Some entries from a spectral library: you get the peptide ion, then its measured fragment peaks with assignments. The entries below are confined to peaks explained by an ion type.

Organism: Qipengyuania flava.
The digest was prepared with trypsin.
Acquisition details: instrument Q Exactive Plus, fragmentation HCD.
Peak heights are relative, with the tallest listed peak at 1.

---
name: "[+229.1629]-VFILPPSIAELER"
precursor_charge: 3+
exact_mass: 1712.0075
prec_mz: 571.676
mz: [102.055, 120.081, 175.119, 230.169, 329.237, 476.306, 506.272, 589.391, 617.323, 702.474, 817.437, 914.493, 1011.540]
RelativeIntensity: [0.339, 0.350, 0.227, 0.536, 0.199, 0.750, 0.206, 1.000, 0.175, 0.501, 0.194, 0.657, 0.223]
assignment: ["imm E", "imm F", "y(1)", "intact tag", "b(1)", "b(2)", "y(9)^2", "b(3)", "y(5)", "b(4)", "y(7)", "y(8)", "y(9)"]
Assignment confidence: firm

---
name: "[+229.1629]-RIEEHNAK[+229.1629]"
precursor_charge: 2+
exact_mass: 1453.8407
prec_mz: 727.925
mz: [230.170, 376.274, 386.269, 447.312, 561.354, 628.398, 698.414, 718.918, 719.414, 740.411, 757.440, 827.455, 1008.535, 1051.583, 1079.576]
RelativeIntensity: [0.278, 0.160, 0.101, 0.107, 0.083, 0.117, 0.181, 0.220, 1.000, 0.040, 0.141, 0.100, 0.057, 0.041, 0.042]
assignment: ["intact tag", "y(1)", "b(1)", "y(2)", "y(3)", "b(3)", "y(4)", "precursor-H2O^2", "precursor-NH3^2", "b(4)-NH3", "b(4)", "y(5)", "b(6)", "a(7)", "b(7)"]
Assignment confidence: firm

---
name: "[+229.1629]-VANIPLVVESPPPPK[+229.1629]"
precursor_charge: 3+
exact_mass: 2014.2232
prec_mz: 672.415
mz: [102.055, 195.112, 211.143, 230.170, 285.693, 310.211, 329.236, 334.220, 376.274, 382.746, 400.274, 473.329, 514.317, 570.380, 599.405, 627.401, 667.432, 764.484, 837.538, 936.607]
RelativeIntensity: [0.178, 0.137, 0.149, 0.361, 0.376, 0.094, 0.090, 0.414, 0.503, 0.439, 0.098, 0.458, 0.428, 0.767, 0.171, 1.000, 0.623, 0.345, 0.542, 0.280]
assignment: ["imm E", "internal-PP", "internal-IP", "intact tag", "y(3)^2", "internal-PLV", "b(1)", "y(4)^2", "y(1)", "y(5)^2", "b(2)", "y(2)", "b(3)", "y(3)", "a(4)", "b(4)", "y(4)", "y(5)", "b(6)", "b(7)"]
Assignment confidence: firm

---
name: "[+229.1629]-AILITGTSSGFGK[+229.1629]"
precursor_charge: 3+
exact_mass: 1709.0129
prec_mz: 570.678
mz: [120.081, 159.076, 230.170, 301.206, 376.275, 414.290, 433.296, 527.378, 580.364, 637.385, 640.458, 724.418, 741.503, 798.527, 811.447, 899.572]
RelativeIntensity: [0.422, 0.096, 0.328, 0.131, 0.269, 0.332, 1.000, 0.751, 0.311, 0.449, 0.621, 0.199, 0.212, 0.166, 0.125, 0.038]
assignment: ["imm F", "internal-TG", "intact tag", "b(1)", "y(1)", "b(2)", "y(2)", "b(3)", "y(3)", "y(4)", "b(4)", "y(5)", "b(5)", "b(6)", "y(6)", "b(7)"]
Assignment confidence: firm

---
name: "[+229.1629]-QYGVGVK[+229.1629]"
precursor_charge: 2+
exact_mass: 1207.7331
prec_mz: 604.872
mz: [136.076, 230.170, 330.233, 358.227, 376.275, 521.291, 532.366, 578.311, 595.869, 596.361, 649.382, 677.377, 688.456, 734.402, 833.472, 851.516]
RelativeIntensity: [0.151, 1.000, 0.313, 0.614, 0.482, 0.238, 0.437, 0.242, 0.052, 0.200, 0.058, 0.234, 0.395, 0.162, 0.090, 0.483]
assignment: ["imm Y", "intact tag", "a(1)", "b(1)", "y(1)", "b(2)", "y(3)", "b(3)", "precursor-H2O^2", "precursor-NH3^2", "a(4)", "b(4)", "y(5)", "b(5)", "b(6)", "y(6)"]
Assignment confidence: firm